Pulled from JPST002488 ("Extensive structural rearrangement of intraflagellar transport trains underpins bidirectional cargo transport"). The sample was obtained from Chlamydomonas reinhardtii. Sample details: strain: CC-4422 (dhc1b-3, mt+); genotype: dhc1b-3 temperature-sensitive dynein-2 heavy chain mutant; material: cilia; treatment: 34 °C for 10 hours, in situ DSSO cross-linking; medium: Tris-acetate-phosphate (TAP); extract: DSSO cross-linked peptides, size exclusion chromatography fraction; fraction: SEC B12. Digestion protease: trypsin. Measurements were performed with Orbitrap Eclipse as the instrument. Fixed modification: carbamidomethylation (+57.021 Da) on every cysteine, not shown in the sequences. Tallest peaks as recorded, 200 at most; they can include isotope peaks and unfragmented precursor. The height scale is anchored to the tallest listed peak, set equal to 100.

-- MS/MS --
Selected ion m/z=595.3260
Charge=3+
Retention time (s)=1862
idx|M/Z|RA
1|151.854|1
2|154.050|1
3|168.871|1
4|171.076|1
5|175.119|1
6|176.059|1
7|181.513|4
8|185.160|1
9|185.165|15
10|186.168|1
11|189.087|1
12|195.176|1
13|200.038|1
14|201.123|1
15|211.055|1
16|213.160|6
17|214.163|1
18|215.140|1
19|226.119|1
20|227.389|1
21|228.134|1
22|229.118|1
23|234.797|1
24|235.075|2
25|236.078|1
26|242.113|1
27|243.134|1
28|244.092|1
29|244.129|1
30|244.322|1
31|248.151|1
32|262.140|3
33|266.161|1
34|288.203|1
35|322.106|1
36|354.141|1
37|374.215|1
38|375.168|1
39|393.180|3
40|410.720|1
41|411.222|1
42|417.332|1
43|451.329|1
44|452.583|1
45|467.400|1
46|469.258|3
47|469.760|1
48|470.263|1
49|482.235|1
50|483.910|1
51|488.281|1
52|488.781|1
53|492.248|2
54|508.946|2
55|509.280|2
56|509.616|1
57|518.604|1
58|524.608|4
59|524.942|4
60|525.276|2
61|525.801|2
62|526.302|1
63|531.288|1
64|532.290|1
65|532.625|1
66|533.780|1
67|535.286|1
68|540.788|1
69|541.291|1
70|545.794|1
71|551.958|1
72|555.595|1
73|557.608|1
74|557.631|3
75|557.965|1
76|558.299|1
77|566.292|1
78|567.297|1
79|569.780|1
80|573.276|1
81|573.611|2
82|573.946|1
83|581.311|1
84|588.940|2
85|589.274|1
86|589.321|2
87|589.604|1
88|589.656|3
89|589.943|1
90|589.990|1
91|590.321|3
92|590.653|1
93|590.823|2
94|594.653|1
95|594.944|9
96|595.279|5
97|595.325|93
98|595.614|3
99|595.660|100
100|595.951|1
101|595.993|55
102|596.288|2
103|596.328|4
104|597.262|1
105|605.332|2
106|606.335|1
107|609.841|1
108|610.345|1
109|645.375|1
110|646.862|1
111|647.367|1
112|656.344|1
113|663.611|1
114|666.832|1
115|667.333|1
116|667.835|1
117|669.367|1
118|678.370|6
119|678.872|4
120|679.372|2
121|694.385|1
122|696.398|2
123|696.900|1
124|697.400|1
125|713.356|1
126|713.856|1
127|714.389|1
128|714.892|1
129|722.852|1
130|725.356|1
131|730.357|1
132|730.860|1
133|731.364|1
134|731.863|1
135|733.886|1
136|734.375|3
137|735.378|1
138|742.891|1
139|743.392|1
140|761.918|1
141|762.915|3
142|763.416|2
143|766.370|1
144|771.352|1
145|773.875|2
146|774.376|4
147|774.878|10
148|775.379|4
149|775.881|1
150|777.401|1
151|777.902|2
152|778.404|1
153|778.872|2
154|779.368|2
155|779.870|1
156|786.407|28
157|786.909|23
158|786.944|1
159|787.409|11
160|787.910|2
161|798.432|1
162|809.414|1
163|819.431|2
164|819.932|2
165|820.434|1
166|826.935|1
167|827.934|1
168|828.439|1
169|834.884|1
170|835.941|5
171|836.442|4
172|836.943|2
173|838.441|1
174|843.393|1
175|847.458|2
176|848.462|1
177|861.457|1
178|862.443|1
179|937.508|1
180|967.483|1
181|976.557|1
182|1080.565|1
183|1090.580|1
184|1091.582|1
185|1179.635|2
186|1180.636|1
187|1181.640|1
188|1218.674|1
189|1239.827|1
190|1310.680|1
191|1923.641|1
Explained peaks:
* 262.140 = y2+
* 393.180 = y3+
* 492.248 = y4+
* 605.332 = y5+
* 734.375 = y6+
* 847.458 = y7+
* 488.281 = y8++
* 1090.580 = y9+
* 545.794 = y9++
* 1218.674 = y10+
* 609.841 = y10++
* 678.370 = y11++
* 742.891 = y12++
* 786.407 = y13++
* 524.608 = y13+++
* 835.941 = y14++
* 557.631 = y14+++
* 213.160 = b2+
* 566.292 = b5+
* 694.385 = b6+
* 809.414 = b7+
* 937.508 = b8+
* 469.258 = b8++
* 525.801 = b9++
* 1179.635 = b10+
* 590.321 = b10++
* 646.862 = b11++
* 696.398 = b12++
* 761.918 = b13++
* 819.431 = b14++
* 244.129 = y2-H2O+
* 375.168 = y3-H2O+
* 669.367 = y11-H2O++
* 733.886 = y12-H2O++
* 777.401 = y13-H2O++
* 777.902 = y13-NH3++
* 826.935 = y14-H2O++
* 581.311 = b10-H2O++
* 185.165 = a2+
* 589.321 = precursor-H2O+++
* 595.325 = precursor+++
* 215.140 = internal-LE-CO
* 243.134 = internal-LE
* 266.161 = internal-HK
* 354.141 = internal-SEH
* 482.235 = internal-SEHK
* 509.280 = internal-HKDK
* 186.168 = a2+ 13C
* 214.163 = b2+ 13C
* 469.760 = b8++ 13C
* 470.263 = b8++ 13C2
* 524.942 = y13+++ 13C
* 525.276 = y13+++ 13C2
* 526.302 = b9++ 13C
* 557.965 = y14+++ 13C
* 558.299 = y14+++ 13C2
* 589.656 = precursor-H2O+++ 13C
* 589.990 = precursor-H2O+++ 13C2
* 590.823 = b10++ 13C
* 595.660 = precursor+++ 13C
* 595.993 = precursor+++ 13C2
* 596.328 = precursor+++ 13C3
* 606.335 = y5+ 13C
* 610.345 = y10++ 13C
* 647.367 = b11++ 13C
* 678.872 = y11++ 13C
* 679.372 = y11++ 13C2
* 696.900 = b12++ 13C
* 697.400 = b12++ 13C2
* 735.378 = y6+ 13C
* 743.392 = y12++ 13C
* 778.404 = y13-NH3++ 13C
* 786.909 = y13++ 13C
* 787.409 = y13++ 13C2
* 787.910 = y13++ 13C3
* 819.932 = b14++ 13C
* 820.434 = b14++ 13C2
* 836.442 = y14++ 13C
* 836.943 = y14++ 13C2
* 848.462 = y7+ 13C
* 1091.582 = y9+ 13C
* 1180.636 = b10+ 13C
* 1181.640 = b10+ 13C2
Peptide call: LVSEHKDKLELVMDK
Confidence: 99%
Modifications: none
Monoisotopic mass: 1782.9550 Da
Matched intensity: 80%
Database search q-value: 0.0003
Precursor neutral mass: 1782.956 Da